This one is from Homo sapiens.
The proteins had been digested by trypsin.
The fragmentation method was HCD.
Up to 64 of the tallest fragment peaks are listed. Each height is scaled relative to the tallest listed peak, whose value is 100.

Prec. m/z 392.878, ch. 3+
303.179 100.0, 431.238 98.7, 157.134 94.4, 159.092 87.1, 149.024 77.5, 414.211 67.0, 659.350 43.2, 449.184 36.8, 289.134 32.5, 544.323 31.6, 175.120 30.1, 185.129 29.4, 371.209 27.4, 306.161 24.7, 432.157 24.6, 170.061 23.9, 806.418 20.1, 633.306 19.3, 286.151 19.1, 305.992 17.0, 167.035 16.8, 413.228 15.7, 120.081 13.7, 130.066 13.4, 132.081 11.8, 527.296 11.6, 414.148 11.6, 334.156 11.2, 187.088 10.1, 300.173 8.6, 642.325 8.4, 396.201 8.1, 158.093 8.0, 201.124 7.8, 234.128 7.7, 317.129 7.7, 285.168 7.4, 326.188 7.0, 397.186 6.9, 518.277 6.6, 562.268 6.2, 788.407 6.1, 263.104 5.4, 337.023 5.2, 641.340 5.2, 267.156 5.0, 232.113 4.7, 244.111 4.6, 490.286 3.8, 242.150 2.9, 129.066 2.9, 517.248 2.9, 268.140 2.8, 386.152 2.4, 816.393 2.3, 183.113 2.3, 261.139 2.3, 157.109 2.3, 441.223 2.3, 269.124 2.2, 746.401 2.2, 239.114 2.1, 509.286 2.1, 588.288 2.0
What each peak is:
y1 +R: 175.120
y2 +Q: 303.179
y3 +Q: 431.238
y4 +L: 544.323
y5 +D: 659.350
y6 +F: 806.418
b2 +AL: 185.129
b3 +W: 371.209
b4 +F: 518.277
b5 +D: 633.306
y1-H2O: 157.109
y1-NH3: 158.093
y2-H2O: 285.168
y2-NH3: 286.151
y3-H2O: 413.228
y3-NH3: 414.211
y4-NH3: 527.296
y5-H2O: 641.340
y5-NH3: 642.325
y6-H2O: 788.407
a2: 157.134
a4: 490.286
int(LQ): 242.150
int(FD): 263.104
int(LW): 300.173
int(WF-CO): 306.161
int(WF): 334.156
int(WFD): 449.184
int(LWFD): 562.268
Imm-F: 120.081
Imm-W: 159.092
Likeliest peptide: ALWFDLQQR
Confidence: high
PTMs: none; Chemical formula: C55H81N15O14; Calculated mass: 1175.6087 Da; Matched intensity: 72%; Bond coverage: 7 of 8; Precursor neutral mass: 1175.612 Da